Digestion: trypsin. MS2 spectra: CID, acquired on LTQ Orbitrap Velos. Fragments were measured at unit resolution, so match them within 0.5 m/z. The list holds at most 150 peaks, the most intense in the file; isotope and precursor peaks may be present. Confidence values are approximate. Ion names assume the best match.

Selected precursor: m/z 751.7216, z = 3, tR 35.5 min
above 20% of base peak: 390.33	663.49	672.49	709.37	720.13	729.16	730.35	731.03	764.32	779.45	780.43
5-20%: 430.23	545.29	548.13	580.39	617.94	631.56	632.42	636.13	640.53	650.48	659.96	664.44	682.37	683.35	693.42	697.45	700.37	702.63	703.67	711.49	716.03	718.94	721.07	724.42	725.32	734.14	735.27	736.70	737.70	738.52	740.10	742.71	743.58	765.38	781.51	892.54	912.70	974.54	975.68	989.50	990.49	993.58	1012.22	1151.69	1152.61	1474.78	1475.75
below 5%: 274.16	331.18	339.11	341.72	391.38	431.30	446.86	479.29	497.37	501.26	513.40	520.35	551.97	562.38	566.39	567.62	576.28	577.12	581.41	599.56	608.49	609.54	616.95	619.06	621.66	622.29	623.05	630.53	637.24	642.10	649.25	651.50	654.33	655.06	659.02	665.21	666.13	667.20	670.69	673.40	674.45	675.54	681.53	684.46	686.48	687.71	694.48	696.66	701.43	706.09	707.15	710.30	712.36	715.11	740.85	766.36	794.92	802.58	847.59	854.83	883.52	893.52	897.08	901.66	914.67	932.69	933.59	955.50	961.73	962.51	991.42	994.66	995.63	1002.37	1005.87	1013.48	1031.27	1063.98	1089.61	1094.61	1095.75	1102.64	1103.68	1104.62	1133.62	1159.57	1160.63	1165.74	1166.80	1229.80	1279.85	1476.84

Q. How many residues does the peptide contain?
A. Number of residues: 20.

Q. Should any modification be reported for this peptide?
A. Yes. Modification list: oxidation on M3 and oxidation on M4.

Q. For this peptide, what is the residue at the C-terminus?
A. R (arginine).

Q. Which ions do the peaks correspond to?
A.
y3 +VGR: 331.18
y4 +V: 430.23
y5 +D: 545.29
y6 +H: 682.37
y7 +P: 779.45
y8 +I: 892.54
y9 +T: 993.58
y10 +T: 1094.61
y11 +G: 1151.69
y19(3+): 709.37
b6: 764.32
b8 +PL: 974.54
b9 +Q: 1102.64
b10 +G: 1159.57
b10(2+): 580.39
b13 +TTI: 1474.78
b12-18(2+): 672.49
b13-18(2+): 729.16
y7(2+) or b3: 390.33
b6 isotope: 765.38
y7 isotope: 780.43
y8 isotope: 893.52
y9 isotope: 994.66
y10 isotope: 1095.75
b9 isotope: 1103.68
y11 isotope: 1152.61
b10 isotope: 1160.63
b13 isotope: 1475.75

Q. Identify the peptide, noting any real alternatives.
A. KNM[+15.9949]M[+15.9949]QVPLQGTTIPHDVVGR (0.99)

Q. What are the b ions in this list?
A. b6, b8, b9, b10 and b13.

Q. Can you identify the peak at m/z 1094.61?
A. The signal at m/z 1094.61 is annotated y10: the last 10 residues (TTIPHDVVGR), charge 1+.